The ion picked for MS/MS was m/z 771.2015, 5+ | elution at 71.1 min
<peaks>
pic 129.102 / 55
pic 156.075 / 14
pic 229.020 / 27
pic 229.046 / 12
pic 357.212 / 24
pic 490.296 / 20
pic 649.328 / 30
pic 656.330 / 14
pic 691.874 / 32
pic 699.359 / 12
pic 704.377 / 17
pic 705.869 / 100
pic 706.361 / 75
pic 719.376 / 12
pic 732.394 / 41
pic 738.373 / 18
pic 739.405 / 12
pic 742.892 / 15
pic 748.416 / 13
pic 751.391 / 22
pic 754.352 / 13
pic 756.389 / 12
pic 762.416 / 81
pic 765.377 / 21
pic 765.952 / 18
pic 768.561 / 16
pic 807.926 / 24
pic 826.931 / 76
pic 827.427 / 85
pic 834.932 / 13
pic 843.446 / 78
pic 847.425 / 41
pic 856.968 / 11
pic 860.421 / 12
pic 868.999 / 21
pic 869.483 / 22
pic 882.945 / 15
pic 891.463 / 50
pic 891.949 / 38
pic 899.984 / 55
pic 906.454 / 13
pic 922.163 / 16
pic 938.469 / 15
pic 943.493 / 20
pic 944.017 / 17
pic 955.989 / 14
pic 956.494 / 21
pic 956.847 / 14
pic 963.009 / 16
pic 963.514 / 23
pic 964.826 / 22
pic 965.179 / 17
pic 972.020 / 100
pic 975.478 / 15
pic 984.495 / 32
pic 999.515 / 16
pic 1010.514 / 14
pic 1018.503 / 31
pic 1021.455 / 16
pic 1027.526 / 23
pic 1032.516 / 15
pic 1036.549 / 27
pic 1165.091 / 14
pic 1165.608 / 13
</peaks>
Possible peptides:
#1 KLDPAQSASRENLLEEQGSIALRQEQIDNQTRIT 99%
Modified residues: none
Formula: C160H271N51O59
Mass error: -1.6 ppm
Intensity explained: 61%
Bonds covered: 17 of 33
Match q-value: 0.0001
Organism: Homo sapiens
Measured neutral mass: 3850.971 Da
Residues whose order the peaks leave open: K1-D3, P4-N12, R23-E25, N29-Q30, T31-T34
Marked peaks:
490.296 y4
732.394 y6
847.425 y7
751.391 y12 2+
807.926 y13 2+
843.446 y14 2+
899.984 y15 2+
943.493 y16 2+
972.020 y17 2+
1165.091 y20 2+
357.212 b3
649.328 b12 2+
705.869 b13 2+
762.416 b14 2+
826.931 b15 2+
891.463 b16 2+
656.330 b18 3+
1027.526 b19 2+
922.163 b25 3+
964.826 b26 3+
834.932 y14-NH3 2+
963.009 y17-H2O 2+
963.514 y17-NH3 2+
1036.549 b10-H2O
1165.608 b11-H2O
882.945 b16-NH3 2+
975.478 b18-NH3 2+
1018.503 b19-H2O 2+
827.427 b15 2+ 13C

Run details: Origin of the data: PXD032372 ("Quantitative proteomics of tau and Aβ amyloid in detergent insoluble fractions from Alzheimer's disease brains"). The sample is from Homo sapiens. The sample: material: frontal cortex; clinical group: Alzheimer's disease. Digested with Lys-N. Instrument: Orbitrap Eclipse, HCD.